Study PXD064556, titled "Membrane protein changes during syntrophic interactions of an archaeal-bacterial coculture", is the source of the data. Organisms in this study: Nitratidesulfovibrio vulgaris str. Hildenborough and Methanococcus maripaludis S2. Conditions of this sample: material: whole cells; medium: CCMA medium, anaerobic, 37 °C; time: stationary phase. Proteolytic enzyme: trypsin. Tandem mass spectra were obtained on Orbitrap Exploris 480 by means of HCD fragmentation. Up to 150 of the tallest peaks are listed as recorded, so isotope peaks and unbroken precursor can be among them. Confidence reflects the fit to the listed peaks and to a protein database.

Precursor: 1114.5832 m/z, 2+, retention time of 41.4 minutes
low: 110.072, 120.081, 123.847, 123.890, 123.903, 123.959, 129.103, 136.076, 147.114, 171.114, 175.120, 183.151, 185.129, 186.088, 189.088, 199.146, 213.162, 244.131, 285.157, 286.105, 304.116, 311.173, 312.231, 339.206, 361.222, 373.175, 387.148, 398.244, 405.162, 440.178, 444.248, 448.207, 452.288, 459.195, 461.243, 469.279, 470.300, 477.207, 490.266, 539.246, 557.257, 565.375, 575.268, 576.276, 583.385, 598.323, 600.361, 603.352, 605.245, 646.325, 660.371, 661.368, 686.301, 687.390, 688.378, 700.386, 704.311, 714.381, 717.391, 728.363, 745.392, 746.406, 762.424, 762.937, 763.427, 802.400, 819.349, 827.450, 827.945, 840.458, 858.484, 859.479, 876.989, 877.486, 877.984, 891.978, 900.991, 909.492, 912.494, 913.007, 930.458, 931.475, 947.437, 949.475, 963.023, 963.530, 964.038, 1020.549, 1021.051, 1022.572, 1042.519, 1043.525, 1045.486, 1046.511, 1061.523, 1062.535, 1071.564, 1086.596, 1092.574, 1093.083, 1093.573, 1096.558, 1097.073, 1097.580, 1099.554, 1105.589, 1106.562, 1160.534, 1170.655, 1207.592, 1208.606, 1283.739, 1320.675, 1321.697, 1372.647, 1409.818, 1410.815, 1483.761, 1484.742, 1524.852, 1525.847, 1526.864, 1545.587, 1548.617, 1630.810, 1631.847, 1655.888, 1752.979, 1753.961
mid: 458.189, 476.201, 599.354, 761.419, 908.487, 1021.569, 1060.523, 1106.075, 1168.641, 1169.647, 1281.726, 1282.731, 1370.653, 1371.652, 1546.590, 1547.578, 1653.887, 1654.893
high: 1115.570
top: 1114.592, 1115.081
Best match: STDTAVEDKLFLFTGIESVR (confident, 99%)
Mods: none
Formula: C99H158N24O34
Theoretical neutral mass: 2227.1372 Da
Matched intensity: 37%
Bond coverage: 17 of 19
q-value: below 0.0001
Organism: Nitratidesulfovibrio vulgaris
Order taken from the database: S1-T2, S18-V19
Annotation: 120.081 imm(F) | 171.114 int AV | 175.120 y1 | 189.088 b2 | 244.131 int DK | 286.105 b3-H2O | 304.116 b3 | 361.222 y3 | 373.175 int EDK | 387.148 b4-H2O | 405.162 b4 | 448.207 a5 | 458.189 b5-H2O | 459.195 b5-H2O 13C | 476.201 b5 | 477.207 b5 13C | 490.266 y4 | 557.257 b6-H2O | 575.268 b6 | 576.276 b6 13C | 603.352 y5 | 660.371 y6 | 661.368 y6 13C | 686.301 b7-H2O | 704.311 b7 | 761.419 y7 | 762.424 y7 13C | 762.937 y13++ | 763.427 y7 13C2 | 819.349 b8 | 827.450 y14++ | 827.945 y14++ 13C | 876.989 y15++ | 908.487 y8 | 909.492 y8 13C | 912.494 y16++ | 947.437 b9 | 963.023 y17++ | 963.530 y17++ 13C | 964.038 y17++ 13C2 | 1020.549 y18++ | 1021.051 y18++ 13C | 1021.569 y9 | 1022.572 y9 13C | 1042.519 b10-H2O | 1043.525 b10-H2O 13C | 1060.523 b10 | 1061.523 b10 13C | 1062.535 b10 13C2 | 1105.589 p-H2O++ | 1106.075 p-NH3++ | 1168.641 y10 | 1169.647 y10 13C | 1170.655 y10 13C2 | 1207.592 b11 | 1208.606 b11 13C | 1281.726 y11 | 1282.731 y11 13C | 1283.739 y11 13C2 | 1320.675 b12 | 1409.818 y12 | 1410.815 y12 13C | 1524.852 y13 | 1525.847 y13 13C | 1653.887 y14 | 1654.893 y14 13C | 1655.888 y14 13C2 | 1752.979 y15